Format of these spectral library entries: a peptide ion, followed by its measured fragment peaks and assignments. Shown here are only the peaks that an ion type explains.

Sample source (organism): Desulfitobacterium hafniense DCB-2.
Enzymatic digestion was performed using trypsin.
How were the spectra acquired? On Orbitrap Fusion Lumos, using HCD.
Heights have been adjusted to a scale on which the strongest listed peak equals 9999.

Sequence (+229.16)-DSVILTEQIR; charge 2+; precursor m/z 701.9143
> 101.072	751 immonium Q
> 102.056	616 immonium E
> 112.088	473 immonium R-NH3
> 158.094	1615 y1-NH3
> 175.120	5427 y1
> 187.109	526 SV internal
> 203.104	434 TE-CO internal
> 230.172	9999 intact tag
> 231.099	859 TE internal
> 240.100	491 EQ-H2O internal
> 258.111	853 EQ internal
> 271.179	1329 y2-NH3
> 288.205	797 y2
> 300.194	431 SVI internal
> 345.200	6452 b1
> 359.159	1075 TEQ internal
> 399.238	677 y3-NH3
> 404.238	1643 a2
> 416.265	2313 y3
> 432.233	3990 b2
> 472.244	528 LTEQ internal
> 503.307	2303 a3
> 513.291	832 b3-H2O
> 531.302	7364 b3
> 545.308	465 y4
> 616.391	814 a4
> 644.387	8031 b4
> 646.356	1038 y5
> 692.915	797 p-H2O++
> 729.476	403 a5
> 757.471	4525 b5
> 759.441	1682 y6
> 840.508	1446 b6-H2O
> 858.519	1674 b6
> 872.526	2537 y7
> 969.550	946 b7-H2O
> 971.592	943 y8
> 987.562	1880 b7
> 1058.627	6842 y9
> 1115.621	867 b8
Estimated confidence: very high, 99%

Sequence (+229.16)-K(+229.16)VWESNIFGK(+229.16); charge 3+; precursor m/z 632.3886
> 120.082	938 immonium F
> 230.172	9999 intact tag
> 294.220	809 b1++
> 343.754	1091 b2++
> 376.279	2743 y1
> 416.274	2204 y2-NH3
> 433.301	5443 y2
> 436.796	1429 b3++
> 501.317	2045 b4++
> 544.831	929 b5++
> 580.371	6875 y3
> 587.431	569 b1
> 592.848	1037 b6-H2O++
> 601.856	3944 b6++
> 602.356	4338 b6++ M+1
> 626.717	843 p-NH3+++
> 658.397	1147 b7++
> 686.502	892 b2
> 693.455	1023 y4
> 807.497	890 y5
> 894.532	1514 y6
> 1001.623	870 b4
> 1023.576	584 y7
> 1202.705	1362 b6
> 1209.660	627 y8
> 1210.655	776 y8 M+1
Estimated confidence: very high, 99%